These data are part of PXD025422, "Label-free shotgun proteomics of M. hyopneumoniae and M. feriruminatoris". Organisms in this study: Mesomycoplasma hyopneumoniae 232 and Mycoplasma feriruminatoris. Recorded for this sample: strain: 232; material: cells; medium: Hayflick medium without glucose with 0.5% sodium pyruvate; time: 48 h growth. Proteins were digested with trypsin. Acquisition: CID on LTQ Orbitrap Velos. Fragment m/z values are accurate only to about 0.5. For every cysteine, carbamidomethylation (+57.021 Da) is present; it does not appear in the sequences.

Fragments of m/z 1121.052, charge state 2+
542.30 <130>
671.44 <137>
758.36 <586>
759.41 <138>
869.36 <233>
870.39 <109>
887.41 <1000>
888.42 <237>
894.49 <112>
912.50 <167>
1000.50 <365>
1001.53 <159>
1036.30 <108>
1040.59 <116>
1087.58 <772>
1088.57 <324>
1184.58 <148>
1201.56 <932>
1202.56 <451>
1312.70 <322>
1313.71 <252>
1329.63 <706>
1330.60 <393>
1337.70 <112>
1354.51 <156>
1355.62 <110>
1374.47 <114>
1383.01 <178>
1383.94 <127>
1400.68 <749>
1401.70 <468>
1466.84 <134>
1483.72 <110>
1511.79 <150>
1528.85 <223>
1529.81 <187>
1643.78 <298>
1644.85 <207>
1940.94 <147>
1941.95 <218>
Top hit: GLIADQDQAQNSIESEQLGPK, firm, 99%
Modified residues: none; Theoretical neutral mass: 2240.0921 Da; Bond coverage: 13 of 20; From protein: Uncharacterized protein (mhp279, Q601C3); Protein positions: 395-415; Species: Mesomycoplasma hyopneumoniae; Precursor neutral mass: 2240.089 Da
Fragment matches: 542.30 = y5, 671.44 = y6, 758.36 = y7, 759.41 = y7 iso1, 869.36 = y8-H2O, 887.41 = y8, 888.42 = y8 iso1, 894.49 = b9-H2O, 912.50 = b9, 1000.50 = y9, 1001.53 = y9 iso1, 1036.30 = y19^2+, 1040.59 = b10, 1087.58 = y10, 1088.57 = y10 iso1, 1184.58 = y11-NH3, 1201.56 = y11, 1202.56 = y11 iso1, 1329.63 = y12, 1330.60 = y12 iso1, 1337.70 = b13-NH3, 1354.51 = b13, 1355.62 = b13 iso1, 1400.68 = y13, 1401.70 = y13 iso1, 1483.72 = b14, 1511.79 = y14-NH3, 1528.85 = y14, 1529.81 = y14 iso1, 1643.78 = y15, 1644.85 = y15 iso1, 1940.94 = b18